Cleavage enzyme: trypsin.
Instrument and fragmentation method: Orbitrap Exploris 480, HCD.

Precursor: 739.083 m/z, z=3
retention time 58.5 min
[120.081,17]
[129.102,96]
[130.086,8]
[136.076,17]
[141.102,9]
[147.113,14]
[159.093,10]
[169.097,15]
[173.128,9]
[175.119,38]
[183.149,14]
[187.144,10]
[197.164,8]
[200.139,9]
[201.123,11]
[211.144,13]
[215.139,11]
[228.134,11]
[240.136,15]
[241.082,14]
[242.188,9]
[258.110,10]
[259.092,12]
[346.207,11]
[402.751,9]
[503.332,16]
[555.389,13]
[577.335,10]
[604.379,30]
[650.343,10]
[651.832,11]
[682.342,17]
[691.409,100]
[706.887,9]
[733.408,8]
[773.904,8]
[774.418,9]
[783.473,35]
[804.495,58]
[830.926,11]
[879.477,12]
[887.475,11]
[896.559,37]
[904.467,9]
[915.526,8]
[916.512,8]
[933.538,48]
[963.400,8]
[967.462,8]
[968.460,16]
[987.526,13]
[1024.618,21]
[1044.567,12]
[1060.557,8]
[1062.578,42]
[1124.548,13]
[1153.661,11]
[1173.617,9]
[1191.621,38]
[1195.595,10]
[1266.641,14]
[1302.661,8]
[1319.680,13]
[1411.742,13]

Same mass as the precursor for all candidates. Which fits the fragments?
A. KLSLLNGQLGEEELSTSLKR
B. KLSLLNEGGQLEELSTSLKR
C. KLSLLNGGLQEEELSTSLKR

KLSLLNGGLQEEELSTSLKR, option C.

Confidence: 0.99
Ion assignments: [(173.128, "internal LS-CO"), (175.119, "y(1)"), (200.139, "y(3)-NH3²⁺"), (201.123, "internal LS"), (228.134, "internal LN"), (241.082, "internal EE-H2O"), (242.188, "b(2)"), (258.110, "internal QE"), (259.092, "internal EE"), (346.207, "y(6)²⁺"), (402.751, "y(7)²⁺"), (503.332, "y(4)"), (555.389, "b(5)"), (577.335, "b(11)²⁺"), (604.379, "y(5)"), (651.832, "y(11)-NH3²⁺"), (691.409, "y(6)"), (733.408, "precursor-NH3³⁺"), (773.904, "y(14)²⁺"), (783.473, "b(8)"), (804.495, "y(7)"), (830.926, "y(15)²⁺"), (887.475, "y(16)²⁺"), (896.559, "b(9)"), (915.526, "y(8)-H2O"), (916.512, "y(8)-NH3"), (933.538, "y(8)"), (987.526, "y(18)²⁺"), (1024.618, "b(10)"), (1044.567, "y(9)-H2O"), (1062.578, "y(9)"), (1153.661, "b(11)"), (1173.617, "y(10)-H2O"), (1191.621, "y(10)"), (1302.661, "y(11)-NH3"), (1319.680, "y(11)"), (1411.742, "b(13)")]